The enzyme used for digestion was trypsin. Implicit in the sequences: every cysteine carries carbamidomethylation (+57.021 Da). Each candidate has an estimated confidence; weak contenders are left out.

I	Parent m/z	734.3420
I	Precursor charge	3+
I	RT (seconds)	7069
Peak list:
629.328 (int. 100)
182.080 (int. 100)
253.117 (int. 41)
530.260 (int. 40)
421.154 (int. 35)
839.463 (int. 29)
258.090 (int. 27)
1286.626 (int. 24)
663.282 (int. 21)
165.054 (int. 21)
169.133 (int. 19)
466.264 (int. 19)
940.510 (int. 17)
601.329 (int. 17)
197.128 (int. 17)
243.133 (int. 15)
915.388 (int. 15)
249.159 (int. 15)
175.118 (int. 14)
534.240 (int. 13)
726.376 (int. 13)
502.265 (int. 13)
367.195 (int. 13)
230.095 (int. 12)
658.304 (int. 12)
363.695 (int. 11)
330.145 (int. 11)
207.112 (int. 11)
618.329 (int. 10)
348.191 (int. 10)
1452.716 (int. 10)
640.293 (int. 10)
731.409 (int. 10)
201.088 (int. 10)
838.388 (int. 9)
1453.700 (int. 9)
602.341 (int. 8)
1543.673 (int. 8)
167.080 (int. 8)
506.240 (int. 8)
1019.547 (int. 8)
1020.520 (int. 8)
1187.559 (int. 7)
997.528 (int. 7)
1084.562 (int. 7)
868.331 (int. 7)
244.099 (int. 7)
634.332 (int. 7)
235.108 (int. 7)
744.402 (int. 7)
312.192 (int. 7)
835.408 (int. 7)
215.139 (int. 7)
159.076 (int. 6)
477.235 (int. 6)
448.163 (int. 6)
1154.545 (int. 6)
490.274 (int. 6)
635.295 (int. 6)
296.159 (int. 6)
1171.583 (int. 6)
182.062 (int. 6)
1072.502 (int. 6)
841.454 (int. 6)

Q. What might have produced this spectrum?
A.
  VPPTAYPLTGSSDPCYIEAY (0.99)

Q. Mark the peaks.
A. 629.33 b6, 182.08 y1, 253.12 y2, 530.26 PPTAY internal, 421.15 PCY internal, 839.46 b8, 258.09 PC internal, 1286.63 b13, 663.28 PCYIE internal, 169.13 a2, 466.26 b5, 940.51 b9, 601.33 a6, 197.13 b2, 243.13 IE internal, 915.39 y7, 726.38 b7, 367.20 PPTA internal, 230.10 PC-CO internal, 658.30 y5, 640.29 y5-H2O, 201.09 EA internal, 997.53 b10, 1084.56 b11, 235.11 y2-H2O, 312.19 PLT internal, 215.14 LT internal, 159.08 TG internal, 477.24 y4-H2O, 296.16 PPT internal